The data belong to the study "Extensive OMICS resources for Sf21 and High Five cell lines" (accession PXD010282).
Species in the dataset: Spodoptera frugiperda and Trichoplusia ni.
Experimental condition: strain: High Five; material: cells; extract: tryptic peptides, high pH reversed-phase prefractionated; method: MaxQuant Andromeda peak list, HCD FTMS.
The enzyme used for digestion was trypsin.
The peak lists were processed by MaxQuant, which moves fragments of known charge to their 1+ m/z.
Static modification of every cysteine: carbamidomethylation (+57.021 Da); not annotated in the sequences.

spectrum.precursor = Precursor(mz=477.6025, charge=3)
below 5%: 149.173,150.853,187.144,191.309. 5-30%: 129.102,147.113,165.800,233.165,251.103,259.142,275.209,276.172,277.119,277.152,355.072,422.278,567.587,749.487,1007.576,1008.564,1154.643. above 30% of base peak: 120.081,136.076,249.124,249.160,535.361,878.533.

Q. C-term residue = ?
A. Lysine [K].

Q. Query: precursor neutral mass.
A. The expression (m/z − 1.00728) × 3 evaluates to 1429.786 Da.

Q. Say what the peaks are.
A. 147.113 [y1]; 275.209 [y2]; 422.278 [y3]; 535.361 [y4]; 749.487 [y6]; 878.533 [y7]; 1007.576 [y8]; 1154.643 [y9]; 277.152 [b2]; 129.102 [y1-H2O]; 259.142 [b2-H2O]; 249.160 [a2]; 249.124 [int(FE-CO)]; 276.172 [int(FK)]; 277.119 [int(FE)]; 120.081 [imm. F]; 136.076 [imm. Y]

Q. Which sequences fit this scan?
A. YIFEETLLFKK
Chance of being right: 0.99

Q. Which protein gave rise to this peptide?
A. Mitogen-activated protein kinase (LOC118266795, A0A9R0D0R0, Spodoptera frugiperda), residues 349 to 359; the same sequence is also encoded elsewhere (other genes: 2).

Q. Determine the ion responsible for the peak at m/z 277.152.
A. The peak at m/z 277.152 belongs to b2, i.e. the first 2 residues (YI), charge 1+.

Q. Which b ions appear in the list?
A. b2.

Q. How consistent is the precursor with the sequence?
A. Calculated m/z 477.6025 implies an error of 0.0 ppm.